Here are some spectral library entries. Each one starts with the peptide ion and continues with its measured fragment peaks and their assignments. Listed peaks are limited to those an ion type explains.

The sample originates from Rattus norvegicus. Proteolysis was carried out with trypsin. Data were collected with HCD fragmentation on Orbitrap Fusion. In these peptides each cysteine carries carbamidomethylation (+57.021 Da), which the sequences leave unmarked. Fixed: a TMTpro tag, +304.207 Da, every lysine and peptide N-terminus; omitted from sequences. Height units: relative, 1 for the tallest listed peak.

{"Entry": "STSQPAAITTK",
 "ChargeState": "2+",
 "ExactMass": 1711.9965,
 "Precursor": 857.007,
 "Mz": [169.097, 240.134, 305.214, 353.218, 364.252, 392.247, 451.320, 465.299, 475.284, 493.294, 552.331, 552.368, 562.316, 580.326, 635.405, 653.415, 680.390, 690.374, 708.385, 766.500, 805.438, 837.537, 848.000, 848.490, 876.475, 908.574, 919.516, 947.512, 987.615, 1005.626, 1032.601, 1060.596, 1116.661, 1161.642, 1220.716, 1262.692, 1321.764],
 "ab": [0.05, 0.15, 0.27, 0.06, 0.07, 0.33, 0.45, 0.06, 0.06, 0.24, 0.08, 0.38, 0.10, 0.32, 0.03, 0.67, 0.32, 0.21, 1.00, 0.26, 0.04, 0.18, 0.04, 0.08, 0.25, 0.06, 0.06, 0.40, 0.03, 0.61, 0.03, 0.24, 0.03, 0.07, 0.04, 0.03, 0.03],
 "label": ["PA internal", "PAA internal", "cleaved tag", "PAAI internal", "a1", "b1", "y1", "a2", "b2-H2O", "b2", "a3", "y2", "b3-H2O", "b3", "y3-H2O", "y3", "a4", "b4-H2O", "b4", "y4", "b5", "y5", "precursor-H2O²⁺", "precursor-NH3²⁺", "b6", "y6", "a7", "b7", "y7-H2O", "y7", "a8", "b8", "y8-NH3", "b9", "y9", "b10", "y10"]}
Probability correct: 0.99

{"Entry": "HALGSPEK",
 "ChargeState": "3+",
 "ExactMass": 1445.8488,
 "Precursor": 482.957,
 "Mz": [145.061, 157.097, 171.113, 185.092, 199.108, 221.640, 227.103, 257.159, 305.214, 313.701, 330.206, 339.211, 342.211, 376.722, 414.278, 442.273, 451.320, 485.315, 513.310, 562.352, 580.362, 626.394, 677.415, 683.415, 752.437, 764.447, 821.468],
 "ab": [0.03, 0.04, 0.03, 0.03, 0.16, 1.00, 0.08, 0.44, 0.28, 0.07, 0.04, 0.20, 0.12, 0.06, 0.22, 0.83, 0.70, 0.07, 0.55, 0.08, 0.35, 0.07, 0.25, 0.07, 0.05, 0.03, 0.04],
 "label": ["GS internal", "SP-CO internal", "LG internal", "SP internal", "PE-CO internal", "b1²⁺", "PE internal", "b2²⁺", "cleaved tag", "b3²⁺", "y3-H2O²⁺", "y3²⁺", "b4²⁺", "b5-H2O²⁺", "a1", "b1", "y1", "a2", "b2", "y2-H2O", "y2", "b3", "y3", "b4", "b5-H2O", "y4", "y5"]}
Probability correct: 0.99